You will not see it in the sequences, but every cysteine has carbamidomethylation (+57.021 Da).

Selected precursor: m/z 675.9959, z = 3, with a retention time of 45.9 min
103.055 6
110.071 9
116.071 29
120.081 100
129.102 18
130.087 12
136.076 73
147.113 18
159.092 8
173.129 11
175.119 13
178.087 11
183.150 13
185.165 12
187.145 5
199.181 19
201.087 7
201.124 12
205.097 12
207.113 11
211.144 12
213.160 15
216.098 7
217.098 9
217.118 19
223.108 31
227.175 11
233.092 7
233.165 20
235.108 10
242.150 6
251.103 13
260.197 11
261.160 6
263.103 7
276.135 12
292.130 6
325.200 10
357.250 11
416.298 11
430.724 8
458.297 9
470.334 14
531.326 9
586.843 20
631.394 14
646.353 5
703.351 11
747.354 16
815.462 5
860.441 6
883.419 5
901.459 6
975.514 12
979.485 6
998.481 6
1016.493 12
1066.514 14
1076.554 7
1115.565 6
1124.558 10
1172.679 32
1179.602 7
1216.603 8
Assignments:
147.113	y_1 +K
416.298	y_3 +LR
531.326	y_4 +D
646.353	y_5 +N(deam)
979.485	y_8 +GEF
1066.514	y_9 +S
1179.602	y_10 +I
263.103	b_2 +FD
129.102	y_1-H2O
130.087	y_1-NH3
235.108	a_2
292.130	a_3
120.081	immonium F
Shortlist:
  FDGGEEVLISGEFN(deam)DLRK | high
Formula: C89H136N22O32; Theoretical neutral mass: 2024.9691 Da; Share of listed intensity explained: 25%; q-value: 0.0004; Precursor neutral mass: 2024.966 Da; Order not fixed by the main ion series: F1-D2, G3-L8, G11-F13, L16-R17

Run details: The sample: material: SDS-PAGE gel band of immunoprecipitate; treatment: immunoprecipitation with monoclonal antibody; extract: antibody pull-down, in-gel digest. The peptides result from digestion with trypsin. Peptide fragmentation: HCD.